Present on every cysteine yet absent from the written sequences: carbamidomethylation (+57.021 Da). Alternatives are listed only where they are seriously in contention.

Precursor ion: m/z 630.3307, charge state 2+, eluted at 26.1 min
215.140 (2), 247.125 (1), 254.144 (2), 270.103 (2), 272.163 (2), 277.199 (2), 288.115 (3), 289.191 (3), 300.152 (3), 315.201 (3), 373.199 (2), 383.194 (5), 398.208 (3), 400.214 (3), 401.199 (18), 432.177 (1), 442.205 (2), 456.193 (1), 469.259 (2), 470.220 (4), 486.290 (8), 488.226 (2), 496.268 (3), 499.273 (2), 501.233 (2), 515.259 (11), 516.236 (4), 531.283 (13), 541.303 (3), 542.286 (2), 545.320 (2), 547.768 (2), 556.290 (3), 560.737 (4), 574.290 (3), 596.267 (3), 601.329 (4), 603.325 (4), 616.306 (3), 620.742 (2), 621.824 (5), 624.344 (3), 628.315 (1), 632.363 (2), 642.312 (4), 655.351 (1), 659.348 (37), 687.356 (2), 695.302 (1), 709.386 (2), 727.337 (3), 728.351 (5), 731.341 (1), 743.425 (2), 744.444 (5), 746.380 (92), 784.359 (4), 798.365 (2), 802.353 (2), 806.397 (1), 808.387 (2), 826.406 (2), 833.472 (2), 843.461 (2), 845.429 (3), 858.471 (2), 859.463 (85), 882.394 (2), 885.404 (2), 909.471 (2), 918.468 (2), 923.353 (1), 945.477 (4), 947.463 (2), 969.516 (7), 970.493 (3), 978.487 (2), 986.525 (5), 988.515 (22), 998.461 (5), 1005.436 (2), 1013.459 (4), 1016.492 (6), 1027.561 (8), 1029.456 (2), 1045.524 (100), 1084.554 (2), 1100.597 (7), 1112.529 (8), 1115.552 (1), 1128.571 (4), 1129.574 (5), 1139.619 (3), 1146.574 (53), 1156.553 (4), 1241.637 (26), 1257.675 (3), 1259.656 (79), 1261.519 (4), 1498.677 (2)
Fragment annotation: 1045.524 y10; 746.380 y7; 859.463 y8; 1259.656 precursor; 1146.574 y11; 659.348 y6; 988.515 y9; 401.199 b4; 1016.492 b10; 383.194 b4-H2O; 621.824 precursor-NH3²⁺; 1129.574 y11-NH3; 1128.571 y11-H2O; 642.312 y6-NH3; 601.329 b6; 945.477 b9; 300.152 GEL internal; 315.201 y3; 970.493 y9-H2O; 496.268 b5-H2O; 272.163 b3; 826.406 b8-H2O; 215.140 b2
Leading candidate: LTGELSGWTAPK, secure
Mods: none
Molecular formula: C57H90N14O18
From protein: Aconitate hydratase, mitochondrial (PDIGIT_LOCUS11642, A0A9W4UKW9)
Protein positions: 234-245
Organism: Periconia digitata
Neutral mass: 1258.647 Da

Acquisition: Source species: Periconia digitata. The sample: strain: Y3 (CNCM I-4278); material: mycelium. The peptides result from digestion with trypsin. Acquisition instrument: timsTOF Pro.